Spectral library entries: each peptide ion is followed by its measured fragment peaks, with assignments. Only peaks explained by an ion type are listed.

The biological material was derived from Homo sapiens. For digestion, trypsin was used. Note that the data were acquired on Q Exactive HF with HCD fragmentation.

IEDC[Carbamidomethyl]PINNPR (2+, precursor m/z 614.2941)
112.087 19 imm. R-NH3
133.044 12 imm. C(cam)
157.108 9 y1-H2O
158.092 18 y1-NH3
175.119 100 y1
215.139 26 a2
243.135 16 b2
272.173 20 y2
355.699 12 y6 2+
358.162 11 b3
500.261 15 y4
710.391 80 y6
870.427 19 y7
985.452 35 y8
1114.497 12 y9
Assignment confidence: confident, 99%

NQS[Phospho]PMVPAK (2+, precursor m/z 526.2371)
129.103 34 y1-H2O
130.087 9 y1-NH3
147.113 16 y1
218.151 8 y2
226.083 20 b2-NH3
243.110 12 b2
312.131 14 b3-H3PO4
315.204 100 y3
356.199 6 y7-H3PO4 2+
410.109 10 b3
414.273 8 y4
477.252 8 precursor-H3PO4 2+
639.294 7 b6-H3PO4
642.366 26 y6
711.387 16 y7-H3PO4
Assignment confidence: confident, 99%